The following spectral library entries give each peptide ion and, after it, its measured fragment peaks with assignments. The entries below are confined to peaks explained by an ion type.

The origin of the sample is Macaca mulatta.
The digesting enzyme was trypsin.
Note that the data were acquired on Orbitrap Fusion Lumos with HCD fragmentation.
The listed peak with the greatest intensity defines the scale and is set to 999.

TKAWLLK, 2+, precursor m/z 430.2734
129.102 999 y1-H2O
130.086 174 y1-NH3
147.112 298 y1
212.139 44 b2-H2O
230.150 95 b2
242.186 27 y2-H2O
260.197 203 y2
283.176 32 b3-H2O
301.187 40 b3
371.209 253 internal AWL
373.281 108 y3
379.750 82 y6^2
421.756 24 precursor-NH3^2
484.293 44 internal AWLL
487.266 27 b4
499.300 19 internal KAWL
559.361 117 y4
572.358 23 a5
600.351 57 b5
630.398 633 y5
713.431 20 b6
758.493 54 y6
How sure: 99%